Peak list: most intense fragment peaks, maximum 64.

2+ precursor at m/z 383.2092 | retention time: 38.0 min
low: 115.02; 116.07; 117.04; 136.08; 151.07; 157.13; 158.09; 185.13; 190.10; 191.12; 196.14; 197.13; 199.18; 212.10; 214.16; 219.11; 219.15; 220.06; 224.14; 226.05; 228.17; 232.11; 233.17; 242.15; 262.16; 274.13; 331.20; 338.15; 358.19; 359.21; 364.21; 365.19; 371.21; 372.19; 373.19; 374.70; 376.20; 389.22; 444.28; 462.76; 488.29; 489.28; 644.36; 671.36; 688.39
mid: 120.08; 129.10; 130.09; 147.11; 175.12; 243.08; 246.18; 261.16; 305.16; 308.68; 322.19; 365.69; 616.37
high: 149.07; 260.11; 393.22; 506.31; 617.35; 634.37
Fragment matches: 506.31: y4+, 634.37: y5+, 617.35: y5-NH3+, 260.11: b2+, 243.08: b2-NH3+, 175.12: y1+, 120.08: immonium F, 305.16: y2-NH3+, 322.19: y2+, 373.19: b3+, 489.28: y4-NH3+, 158.09: y1-NH3+, 376.20: y3-NH3+, 242.15: int(QL), 214.16: int(QL-CO), 232.11: a2+, 191.12: int(AF-CO), 185.13: int(LA), 219.11: int(AF), 157.13: int(LA-CO), 374.70: p-NH3++
Peptide: MQLAFR, 98%
Modified residues: none | Formula: C34H56N10O8S | Mass error: +4.6 ppm | Matched intensity: 63% | Bonds covered: 5 of 5 | Order not fixed by the main ion series: none

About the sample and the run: Origin (species): Homo sapiens. The proteins underwent trypsin digestion. These are HCD spectra.